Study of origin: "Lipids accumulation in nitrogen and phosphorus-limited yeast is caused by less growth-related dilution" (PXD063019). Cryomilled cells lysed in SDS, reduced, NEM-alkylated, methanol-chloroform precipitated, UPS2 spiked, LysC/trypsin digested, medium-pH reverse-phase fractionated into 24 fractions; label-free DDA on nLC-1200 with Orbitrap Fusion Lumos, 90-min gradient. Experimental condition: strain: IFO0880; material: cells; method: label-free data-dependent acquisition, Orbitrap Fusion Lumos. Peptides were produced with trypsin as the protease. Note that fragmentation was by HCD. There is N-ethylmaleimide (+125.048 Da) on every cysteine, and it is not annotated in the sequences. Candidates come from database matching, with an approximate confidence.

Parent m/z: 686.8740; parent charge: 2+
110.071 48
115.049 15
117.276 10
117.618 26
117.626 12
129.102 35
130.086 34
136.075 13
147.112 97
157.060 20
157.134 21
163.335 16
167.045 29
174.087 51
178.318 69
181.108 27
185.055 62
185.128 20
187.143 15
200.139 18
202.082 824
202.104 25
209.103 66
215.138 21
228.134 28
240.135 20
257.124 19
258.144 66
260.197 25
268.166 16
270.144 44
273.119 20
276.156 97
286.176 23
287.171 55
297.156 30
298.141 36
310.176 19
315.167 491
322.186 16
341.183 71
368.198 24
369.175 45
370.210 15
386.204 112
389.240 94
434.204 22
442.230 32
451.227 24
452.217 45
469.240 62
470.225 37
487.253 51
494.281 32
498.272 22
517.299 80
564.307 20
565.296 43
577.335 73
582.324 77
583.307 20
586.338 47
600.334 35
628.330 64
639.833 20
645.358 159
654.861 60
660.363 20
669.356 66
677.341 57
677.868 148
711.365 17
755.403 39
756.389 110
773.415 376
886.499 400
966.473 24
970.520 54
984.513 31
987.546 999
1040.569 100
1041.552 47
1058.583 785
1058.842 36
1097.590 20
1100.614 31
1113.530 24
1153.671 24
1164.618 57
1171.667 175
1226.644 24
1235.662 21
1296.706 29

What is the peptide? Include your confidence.
1. SNLATLQQQIEK | 99%

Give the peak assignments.
129.102	y1-H2O
130.086	y1-NH3
147.112	y1
157.134	int. LA-CO
174.087	a2
185.055	b2-NH3
185.128	int. LA
187.143	int. TL-CO
200.139	int. NL-CO
202.082	b2
215.138	int. TL
228.134	int. NL
257.124	int. QQ
258.144	y2-H2O
268.166	int. LAT-H2O
276.156	y2
286.176	int. LAT
287.171	a3
297.156	b3-H2O
298.141	b3-NH3
315.167	b3
368.198	b4-H2O
369.175	b4-NH3
370.210	int. LQQ
386.204	b4
389.240	y3
469.240	b5-H2O
470.225	b5-NH3
487.253	b5
494.281	y8++
517.299	y4
577.335	y10-H2O++
582.324	b6-H2O
583.307	b6-NH3
586.338	y10++
600.334	b6
628.330	y5-NH3
645.358	y5
677.868	precursor-H2O++
711.365	b7-NH3
755.403	y6-H2O
756.389	y6-NH3
773.415	y6
886.499	y7
970.520	y8-NH3
984.513	b9
987.546	y8
1040.569	y9-H2O
1041.552	y9-NH3
1058.583	y9
1097.590	b10
1153.671	y10-H2O
1171.667	y10
1226.644	b11